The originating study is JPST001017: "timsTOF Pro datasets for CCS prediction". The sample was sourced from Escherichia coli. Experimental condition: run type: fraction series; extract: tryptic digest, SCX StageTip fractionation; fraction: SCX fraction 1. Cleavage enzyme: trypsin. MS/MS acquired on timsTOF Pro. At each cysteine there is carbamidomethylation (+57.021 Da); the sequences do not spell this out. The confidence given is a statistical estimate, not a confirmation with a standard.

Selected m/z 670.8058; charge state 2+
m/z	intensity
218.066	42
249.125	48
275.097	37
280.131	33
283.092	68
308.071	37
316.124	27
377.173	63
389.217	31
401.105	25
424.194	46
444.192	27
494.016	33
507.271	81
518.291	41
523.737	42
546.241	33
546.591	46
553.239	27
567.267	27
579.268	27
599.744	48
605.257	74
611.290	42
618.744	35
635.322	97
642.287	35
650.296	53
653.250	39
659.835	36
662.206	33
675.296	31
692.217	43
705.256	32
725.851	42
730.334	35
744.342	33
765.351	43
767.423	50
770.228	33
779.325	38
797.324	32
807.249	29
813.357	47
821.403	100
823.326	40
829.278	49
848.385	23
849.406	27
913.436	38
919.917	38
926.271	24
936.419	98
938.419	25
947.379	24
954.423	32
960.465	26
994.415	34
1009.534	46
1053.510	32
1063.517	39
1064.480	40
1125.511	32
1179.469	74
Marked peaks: 507.271 -> y5, 635.322 -> y6 +Q, 821.403 -> y7 +W, 936.419 -> y8 +D, 1064.480 -> y9 +Q, 523.737 -> y9-H2O++, 249.125 -> a2, 377.173 -> a3
Candidates: {"FEQDWQGAFGR": "secure"}
Modifications: none
Monoisotopic mass: 1339.5945 Da
Bonds covered: 5 of 10
Source protein: Fructose-6-phosphate aldolase 1 (fsaA, P58423)
Precursor neutral mass: 1339.597 Da
Stretches of unproven order: F1-E2, G7-R11